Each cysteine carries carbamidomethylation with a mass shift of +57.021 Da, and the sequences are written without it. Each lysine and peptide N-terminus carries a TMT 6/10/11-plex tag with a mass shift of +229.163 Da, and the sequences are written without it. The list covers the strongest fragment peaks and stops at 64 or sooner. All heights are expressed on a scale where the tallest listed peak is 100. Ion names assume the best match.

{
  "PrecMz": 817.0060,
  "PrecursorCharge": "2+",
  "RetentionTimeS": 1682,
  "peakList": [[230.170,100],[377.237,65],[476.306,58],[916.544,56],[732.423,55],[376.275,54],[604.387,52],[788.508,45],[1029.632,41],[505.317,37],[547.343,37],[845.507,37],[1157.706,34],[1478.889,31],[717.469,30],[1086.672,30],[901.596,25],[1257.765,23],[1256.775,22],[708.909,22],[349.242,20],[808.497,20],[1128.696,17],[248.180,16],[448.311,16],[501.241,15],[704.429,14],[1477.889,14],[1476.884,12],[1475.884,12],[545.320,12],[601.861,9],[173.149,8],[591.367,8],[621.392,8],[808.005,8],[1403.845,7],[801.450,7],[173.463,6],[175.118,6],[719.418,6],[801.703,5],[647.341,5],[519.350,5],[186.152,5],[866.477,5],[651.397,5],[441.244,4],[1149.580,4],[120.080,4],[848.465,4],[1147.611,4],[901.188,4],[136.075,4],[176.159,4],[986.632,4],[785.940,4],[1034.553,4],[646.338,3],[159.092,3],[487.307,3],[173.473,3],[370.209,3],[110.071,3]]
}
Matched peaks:
376.275 → y1
505.317 → y2
604.387 → y3
717.469 → y4
788.508 → y5
901.596 → y6
1086.672 → y8
1157.706 → y9
1256.775 → y10
377.237 → b1
476.306 → b2
547.343 → b3
732.423 → b5
845.507 → b6
916.544 → b7
1029.632 → b8
1128.696 → b9
487.307 → y2-H2O
349.242 → a1
448.311 → a2
519.350 → a3
704.429 → a5
808.005 → precursor-H2O²⁺
808.497 → precursor-NH3²⁺
370.209 → int AGQL
120.080 → immonium F
230.170 → whole tag
Top hit: FVAGQLAIVEK (firm)
Intensity explained: 75%
Backbone bonds with an ion: 9 of 10
From protein: Probable beta-glucosidase btgE (CTHT_0059730, G0SEU4)
Observed mass: 1631.997 Da

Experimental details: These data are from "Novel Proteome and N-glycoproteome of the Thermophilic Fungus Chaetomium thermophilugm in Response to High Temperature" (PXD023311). Species sampled: Thermochaetoides thermophila. The sample: strain: CGMCC 3.17990; material: mycelium; medium: CCM medium; time: 3 days growth; temperature: 30, 50 and 55 °C mixed in one TMT set; fraction: 17. Digestion protease: trypsin. Instrument used: Q Exactive Plus. Fragmentation used: HCD.